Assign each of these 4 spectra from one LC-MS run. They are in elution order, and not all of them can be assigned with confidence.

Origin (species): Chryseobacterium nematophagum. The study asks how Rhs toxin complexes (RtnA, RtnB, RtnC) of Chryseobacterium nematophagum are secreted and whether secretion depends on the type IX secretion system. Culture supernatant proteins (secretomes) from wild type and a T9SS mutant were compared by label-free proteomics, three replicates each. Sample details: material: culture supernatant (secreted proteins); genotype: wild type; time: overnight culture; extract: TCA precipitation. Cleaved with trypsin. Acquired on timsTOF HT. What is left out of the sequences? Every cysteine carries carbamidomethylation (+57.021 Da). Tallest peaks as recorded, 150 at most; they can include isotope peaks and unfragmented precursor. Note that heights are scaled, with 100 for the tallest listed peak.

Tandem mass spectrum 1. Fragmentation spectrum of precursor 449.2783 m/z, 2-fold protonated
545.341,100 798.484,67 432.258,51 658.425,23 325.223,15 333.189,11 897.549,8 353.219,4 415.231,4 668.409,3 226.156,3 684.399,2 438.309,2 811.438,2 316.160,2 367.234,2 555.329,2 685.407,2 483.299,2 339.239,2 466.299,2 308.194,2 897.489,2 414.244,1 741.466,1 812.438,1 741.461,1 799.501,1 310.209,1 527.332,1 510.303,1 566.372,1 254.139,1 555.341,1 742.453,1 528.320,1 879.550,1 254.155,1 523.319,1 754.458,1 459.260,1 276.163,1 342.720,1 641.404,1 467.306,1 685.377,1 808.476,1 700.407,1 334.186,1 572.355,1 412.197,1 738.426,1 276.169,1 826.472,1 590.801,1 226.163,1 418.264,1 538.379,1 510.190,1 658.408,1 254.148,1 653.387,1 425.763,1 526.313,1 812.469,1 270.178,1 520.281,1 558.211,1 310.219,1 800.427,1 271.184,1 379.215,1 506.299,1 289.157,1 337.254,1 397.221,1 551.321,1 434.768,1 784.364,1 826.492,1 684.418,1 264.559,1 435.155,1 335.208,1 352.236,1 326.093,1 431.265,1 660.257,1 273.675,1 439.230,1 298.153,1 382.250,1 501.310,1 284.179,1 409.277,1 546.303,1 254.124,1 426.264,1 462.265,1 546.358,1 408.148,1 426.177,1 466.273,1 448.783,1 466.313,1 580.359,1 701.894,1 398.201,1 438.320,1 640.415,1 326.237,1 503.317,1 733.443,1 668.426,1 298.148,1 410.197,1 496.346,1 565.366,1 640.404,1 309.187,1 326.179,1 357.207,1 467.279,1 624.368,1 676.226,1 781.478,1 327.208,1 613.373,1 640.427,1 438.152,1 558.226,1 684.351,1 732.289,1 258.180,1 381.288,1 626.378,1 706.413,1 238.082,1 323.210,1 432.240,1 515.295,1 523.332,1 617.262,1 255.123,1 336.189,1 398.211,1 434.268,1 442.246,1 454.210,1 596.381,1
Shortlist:
1. VGT(-h2o)IIVGTR - 0.90
Mods: dehydration on T3
Cleavages seen: 7 of 8
From protein: DUF4403 family protein (D1632_02545, A0A3M7LI18)
Precursor neutral mass: 896.542 Da
Peak identities: internal GT(-h2o)I at 254.148, y2 at 276.169, y3-NH3 at 316.160, a4 at 325.223, y3 at 333.189, b4-H2O at 335.208, b4 at 353.219, internal GT(-h2o)II at 367.234, y4-H2O at 414.244, y4-NH3 at 415.231, y4 at 432.258, a5 at 438.309, b5 at 466.299, b5+i at 467.306, y5-H2O at 527.332, y5 at 545.341, b6 at 565.366, y6-H2O at 640.415, y6-NH3 at 641.404, y6 at 658.425, y7 at 741.461, y8 at 798.484, precursor at 897.549

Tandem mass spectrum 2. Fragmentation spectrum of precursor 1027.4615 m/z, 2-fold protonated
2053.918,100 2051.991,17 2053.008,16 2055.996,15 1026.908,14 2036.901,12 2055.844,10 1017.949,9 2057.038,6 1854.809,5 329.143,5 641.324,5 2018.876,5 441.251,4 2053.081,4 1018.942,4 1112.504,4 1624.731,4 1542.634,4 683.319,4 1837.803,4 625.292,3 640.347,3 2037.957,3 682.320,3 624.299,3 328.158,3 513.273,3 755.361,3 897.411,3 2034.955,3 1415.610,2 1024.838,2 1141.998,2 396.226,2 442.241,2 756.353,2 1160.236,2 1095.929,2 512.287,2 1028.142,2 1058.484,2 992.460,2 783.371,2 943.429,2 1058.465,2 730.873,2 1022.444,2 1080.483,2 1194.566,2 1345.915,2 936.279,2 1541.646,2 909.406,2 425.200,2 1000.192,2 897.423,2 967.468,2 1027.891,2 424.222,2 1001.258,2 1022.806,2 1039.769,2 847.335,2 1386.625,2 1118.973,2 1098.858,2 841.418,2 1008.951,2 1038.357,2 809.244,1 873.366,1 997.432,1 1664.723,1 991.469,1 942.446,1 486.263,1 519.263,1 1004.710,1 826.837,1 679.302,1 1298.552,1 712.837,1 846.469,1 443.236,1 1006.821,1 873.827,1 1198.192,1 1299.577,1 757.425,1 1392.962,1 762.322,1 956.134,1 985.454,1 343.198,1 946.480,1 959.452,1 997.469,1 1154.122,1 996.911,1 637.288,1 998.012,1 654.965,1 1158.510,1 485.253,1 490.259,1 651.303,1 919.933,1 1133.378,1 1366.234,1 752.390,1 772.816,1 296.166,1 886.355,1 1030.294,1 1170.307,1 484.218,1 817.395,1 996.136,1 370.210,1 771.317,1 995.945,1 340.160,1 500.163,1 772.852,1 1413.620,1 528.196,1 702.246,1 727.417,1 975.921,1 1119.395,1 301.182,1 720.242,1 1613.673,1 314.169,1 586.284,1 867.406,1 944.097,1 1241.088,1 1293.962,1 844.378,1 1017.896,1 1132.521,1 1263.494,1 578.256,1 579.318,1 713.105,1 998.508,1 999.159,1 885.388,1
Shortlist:
1. AQQIAQ(deam)N(deam)GESQNTYEGWK - 0.80
2. AQQ(deam)IAQN(deam)GESQNTYEGWK - 0.10
Precursor neutral mass: 2052.908 Da
Peak identities under the best match: b3 at 328.158, b4-NH3 at 424.222, b4 at 441.251, b5 at 512.287, y4 at 519.263, b6-NH3 at 624.299, b6 at 641.324, y5 at 682.320, b7 at 756.353, y6 at 783.371, y7 at 897.411, y9 at 1112.504, y11 at 1298.552, y12 at 1413.620, y13 at 1542.634, y14 at 1613.673, b15 at 1664.723, y16-NH3 at 1837.803, y16 at 1854.809, precursor at 2053.918

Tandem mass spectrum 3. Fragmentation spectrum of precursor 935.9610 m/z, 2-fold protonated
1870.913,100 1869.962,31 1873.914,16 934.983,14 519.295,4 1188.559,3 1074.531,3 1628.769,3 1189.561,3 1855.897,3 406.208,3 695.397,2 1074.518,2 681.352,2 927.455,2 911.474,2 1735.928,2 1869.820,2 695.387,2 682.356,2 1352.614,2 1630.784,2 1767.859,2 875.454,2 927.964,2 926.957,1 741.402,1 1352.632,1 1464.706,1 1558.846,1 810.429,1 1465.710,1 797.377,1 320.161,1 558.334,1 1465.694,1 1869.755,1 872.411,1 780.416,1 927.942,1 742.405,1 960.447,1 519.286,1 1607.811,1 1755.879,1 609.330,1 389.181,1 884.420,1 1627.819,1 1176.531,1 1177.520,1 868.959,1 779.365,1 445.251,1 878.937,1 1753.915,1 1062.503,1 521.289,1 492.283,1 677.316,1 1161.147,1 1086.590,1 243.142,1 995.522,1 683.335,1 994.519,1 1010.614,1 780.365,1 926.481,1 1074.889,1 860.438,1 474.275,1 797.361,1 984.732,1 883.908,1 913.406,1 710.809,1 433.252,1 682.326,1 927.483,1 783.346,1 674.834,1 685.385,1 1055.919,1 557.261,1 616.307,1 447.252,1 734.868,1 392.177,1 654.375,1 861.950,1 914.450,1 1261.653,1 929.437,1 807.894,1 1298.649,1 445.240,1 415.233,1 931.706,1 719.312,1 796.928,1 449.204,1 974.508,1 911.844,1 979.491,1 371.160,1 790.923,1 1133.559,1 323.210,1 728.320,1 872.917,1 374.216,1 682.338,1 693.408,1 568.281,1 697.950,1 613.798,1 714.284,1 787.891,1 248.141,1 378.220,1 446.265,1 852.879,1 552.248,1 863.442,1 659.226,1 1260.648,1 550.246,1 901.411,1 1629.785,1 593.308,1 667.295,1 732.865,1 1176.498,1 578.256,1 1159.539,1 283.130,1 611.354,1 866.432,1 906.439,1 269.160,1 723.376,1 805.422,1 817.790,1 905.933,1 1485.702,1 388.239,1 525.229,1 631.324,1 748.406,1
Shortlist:
1. NKYIYN(deam)YTDHLGNVR - 0.75
Precursor neutral mass: 1869.907 Da
Peak identities: b2 at 243.142, a3 at 378.220, b3-NH3 at 389.181, b3 at 406.208, y4 at 445.251, b4 at 519.295, y5 at 558.334, y6 at 695.397, b6-H2O at 779.365, b6-H2O+i at 780.365, b6 at 797.377, y7 at 810.429, y14²⁺ at 878.937, y8 at 911.474, precursor-H2O²⁺ at 926.957, precursor-NH3²⁺ at 927.455, precursor-NH3²⁺+i at 927.964, b7 at 960.447, y9 at 1074.531, b9 at 1176.531, y11 at 1352.632, y13 at 1628.769, y13+i at 1629.785, precursor at 1870.913

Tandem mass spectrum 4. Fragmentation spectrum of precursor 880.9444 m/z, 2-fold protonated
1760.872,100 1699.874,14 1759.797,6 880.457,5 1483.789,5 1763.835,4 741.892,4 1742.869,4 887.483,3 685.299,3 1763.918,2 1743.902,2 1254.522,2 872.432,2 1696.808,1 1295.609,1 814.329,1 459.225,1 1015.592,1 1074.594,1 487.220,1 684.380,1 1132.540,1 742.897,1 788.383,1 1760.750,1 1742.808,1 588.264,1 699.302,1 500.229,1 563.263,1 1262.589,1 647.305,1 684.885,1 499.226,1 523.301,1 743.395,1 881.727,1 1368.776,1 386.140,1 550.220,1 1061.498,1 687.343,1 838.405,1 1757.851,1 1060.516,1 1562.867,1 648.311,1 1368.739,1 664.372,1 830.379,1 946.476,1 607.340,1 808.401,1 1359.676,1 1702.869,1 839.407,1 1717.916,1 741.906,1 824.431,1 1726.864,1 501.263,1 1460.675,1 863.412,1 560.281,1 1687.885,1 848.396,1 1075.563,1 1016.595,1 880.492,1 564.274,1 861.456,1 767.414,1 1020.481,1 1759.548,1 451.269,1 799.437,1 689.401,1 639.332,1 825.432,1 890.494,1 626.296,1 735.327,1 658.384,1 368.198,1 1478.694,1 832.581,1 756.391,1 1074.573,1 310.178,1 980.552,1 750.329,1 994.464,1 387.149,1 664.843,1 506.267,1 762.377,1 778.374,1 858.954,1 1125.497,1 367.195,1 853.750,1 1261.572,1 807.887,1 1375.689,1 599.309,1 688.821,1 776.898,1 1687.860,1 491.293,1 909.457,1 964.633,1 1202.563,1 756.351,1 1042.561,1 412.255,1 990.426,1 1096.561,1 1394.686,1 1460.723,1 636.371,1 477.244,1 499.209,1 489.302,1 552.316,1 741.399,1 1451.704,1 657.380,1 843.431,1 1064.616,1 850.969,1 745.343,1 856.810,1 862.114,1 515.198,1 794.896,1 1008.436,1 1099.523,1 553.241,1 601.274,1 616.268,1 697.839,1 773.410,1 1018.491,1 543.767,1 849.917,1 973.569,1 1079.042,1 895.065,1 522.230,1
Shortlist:
1. YDN(deam)RPSLFMLGVGYK - 0.40
Precursor neutral mass: 1759.874 Da
Peak identities: y2 at 310.178, y3 at 367.195, y5-NH3 at 506.267, a4 at 522.230, b4 at 550.220, b9²⁺ at 563.263, y6 at 636.371, y12²⁺ at 684.380, y12²⁺+i at 684.885, b12²⁺ at 697.839, y13²⁺ at 741.892, y7 at 767.414, b14²⁺ at 807.887, b7-NH3 at 830.379, precursor-NH3²⁺ at 872.432, b8 at 994.464, b9 at 1125.497, b11 at 1295.609, b12 at 1394.686, b13 at 1451.704, precursor at 1760.872